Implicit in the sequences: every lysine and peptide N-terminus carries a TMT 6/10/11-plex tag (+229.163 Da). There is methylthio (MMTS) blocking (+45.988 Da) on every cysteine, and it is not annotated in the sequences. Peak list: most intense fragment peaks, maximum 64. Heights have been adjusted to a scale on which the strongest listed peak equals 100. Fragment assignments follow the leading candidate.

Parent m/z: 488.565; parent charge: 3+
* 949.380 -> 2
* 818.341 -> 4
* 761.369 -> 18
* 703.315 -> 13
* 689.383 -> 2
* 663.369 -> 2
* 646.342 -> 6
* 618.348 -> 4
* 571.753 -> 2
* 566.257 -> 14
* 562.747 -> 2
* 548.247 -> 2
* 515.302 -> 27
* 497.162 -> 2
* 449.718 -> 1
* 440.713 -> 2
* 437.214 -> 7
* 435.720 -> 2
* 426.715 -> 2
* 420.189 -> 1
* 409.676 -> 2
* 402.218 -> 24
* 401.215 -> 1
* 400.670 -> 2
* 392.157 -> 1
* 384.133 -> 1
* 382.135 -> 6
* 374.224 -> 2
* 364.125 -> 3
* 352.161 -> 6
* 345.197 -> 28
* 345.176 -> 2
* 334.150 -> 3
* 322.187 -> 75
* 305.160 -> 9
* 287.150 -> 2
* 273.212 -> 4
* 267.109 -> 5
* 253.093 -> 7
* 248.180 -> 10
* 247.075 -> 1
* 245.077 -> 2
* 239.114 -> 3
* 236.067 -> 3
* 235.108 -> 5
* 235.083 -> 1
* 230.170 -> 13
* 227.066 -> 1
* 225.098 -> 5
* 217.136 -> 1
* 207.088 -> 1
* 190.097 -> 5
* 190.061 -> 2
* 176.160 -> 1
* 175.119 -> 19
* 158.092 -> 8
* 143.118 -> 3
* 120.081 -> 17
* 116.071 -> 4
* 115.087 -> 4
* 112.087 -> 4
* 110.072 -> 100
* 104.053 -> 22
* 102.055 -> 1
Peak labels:
mz,ion
175.12,y1
322.19,y2
437.21,y3
566.26,y4
703.32,y5
352.16,y5++
818.34,y6
409.68,y6++
949.38,y7
345.20,b1
402.22,b2
515.30,b3
646.34,b4
761.37,b5
449.72,b6++
571.75,b8++
158.09,y1-NH3
305.16,y2-NH3
420.19,y3-NH3
548.25,y4-H2O
400.67,y6-H2O++
440.71,b6-H2O++
562.75,b8-H2O++
374.22,a2
618.35,a4
225.10,int(DH-CO)
227.07,int(ED-H2O)
239.11,int(HE-CO)
245.08,int(ED)
247.08,int(MD)
253.09,int(DH)
267.11,int(HE)
364.13,int(DHE-H2O)
382.14,int(DHE)
384.13,int(MDH)
497.16,int(DHED)
102.06,imm. E
104.05,imm. M
110.07,imm. H
112.09,imm. R-NH3
120.08,imm. F
230.17,tag ion
Top candidate: N(+0.98)GLMDHEDFR
ID confidence: confident, 99%
Other contenders: none close
Intensity explained: 89%
Bonds covered: 9 of 9
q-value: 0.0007
Order not fixed by the main ion series: none

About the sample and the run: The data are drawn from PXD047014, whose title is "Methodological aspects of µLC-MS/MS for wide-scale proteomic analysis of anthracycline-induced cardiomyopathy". The specimen is from Oryctolagus cuniculus. Recorded for this sample: strain: New Zealand White; material: left ventricular myocardium; tmt channels: daunorubicin-treated and saline control, 3 animals each. Cleaved with trypsin. Instrument = Q Exactive; fragmentation = HCD.